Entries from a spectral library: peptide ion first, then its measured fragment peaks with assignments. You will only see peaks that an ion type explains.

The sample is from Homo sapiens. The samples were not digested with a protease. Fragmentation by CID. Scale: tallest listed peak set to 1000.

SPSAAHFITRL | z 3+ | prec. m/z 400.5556
508.288=1000 "y9^2"
371.545=510 "y10^3"
499.283=299 "y9-18^2"
185.092=231 "b2"
157.097=95 "a2"
464.771=94 "y8^2"
502.335=87 "y4"
429.251=78 "y7^2"
556.815=76 "y10^2"
389.251=75 "y3"
325.205=69 "y5^2"
649.403=40 "y5"
533.246=38 "b6-18"
339.193=37 "y9^3"
120.081=32 "imm F"
254.114=26 "b3-18"
349.668=26 "b7^2"
340.662=25 "b7-18^2"
551.258=24 "b6"
276.132=19 "b6^2"
Reliability: confident